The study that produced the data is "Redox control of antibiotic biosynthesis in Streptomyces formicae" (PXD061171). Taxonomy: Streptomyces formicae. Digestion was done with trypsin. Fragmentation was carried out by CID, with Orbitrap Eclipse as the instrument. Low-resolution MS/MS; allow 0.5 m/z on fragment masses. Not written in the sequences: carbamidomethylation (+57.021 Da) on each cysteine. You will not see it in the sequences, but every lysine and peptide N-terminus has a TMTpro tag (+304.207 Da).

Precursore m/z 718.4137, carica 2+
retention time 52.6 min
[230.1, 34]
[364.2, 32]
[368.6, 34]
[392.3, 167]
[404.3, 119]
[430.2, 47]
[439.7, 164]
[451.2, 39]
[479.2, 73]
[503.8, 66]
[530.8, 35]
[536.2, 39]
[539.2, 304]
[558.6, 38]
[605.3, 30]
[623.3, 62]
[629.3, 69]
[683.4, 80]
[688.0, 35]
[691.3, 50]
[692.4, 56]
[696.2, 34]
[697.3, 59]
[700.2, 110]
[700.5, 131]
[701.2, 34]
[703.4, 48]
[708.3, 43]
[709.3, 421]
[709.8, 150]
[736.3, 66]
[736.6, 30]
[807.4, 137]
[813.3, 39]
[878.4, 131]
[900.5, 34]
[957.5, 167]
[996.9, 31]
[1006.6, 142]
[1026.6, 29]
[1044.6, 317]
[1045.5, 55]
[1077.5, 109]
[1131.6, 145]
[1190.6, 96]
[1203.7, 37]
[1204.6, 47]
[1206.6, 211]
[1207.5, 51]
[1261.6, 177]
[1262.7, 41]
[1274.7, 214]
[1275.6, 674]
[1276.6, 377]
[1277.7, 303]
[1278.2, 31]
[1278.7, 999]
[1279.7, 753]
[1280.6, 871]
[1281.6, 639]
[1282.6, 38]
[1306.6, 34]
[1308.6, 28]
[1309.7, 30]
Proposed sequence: SSGSLAAQAIAR
Posterior probability: 0.99
Next best: none close
Modified residues: only the fixed ones; Calculated monoisotopic mass: 1434.8115 Da; Mass error: +0.9 ppm; Matched intensity: 28%; Cleavages seen: 11 of 11; Observed mass: 1434.813 Da; Residues whose order the peaks leave open: none
Ions assigned: 430.2 -> y4+ | 629.3 -> y6+ | 700.5 -> y7+ | 900.5 -> y9+ | 957.5 -> y10+ | 1044.6 -> y11+ | 392.3 -> b1+ | 479.2 -> b2+ | 536.2 -> b3+ | 623.3 -> b4+ | 736.3 -> b5+ | 807.4 -> b6+ | 878.4 -> b7+ | 1006.6 -> b8+ | 1077.5 -> b9+ | 1190.6 -> b10+ | 1261.6 -> b11+ | 683.4 -> y7-NH3+ | 1026.6 -> y11-H2O+ | 605.3 -> b4-H2O+ | 364.2 -> a1+ | 451.2 -> a2+ | 708.3 -> a5+ | 709.3 -> p-H2O++ | 1045.5 -> y11+ iso1 | 1262.7 -> b11+ iso1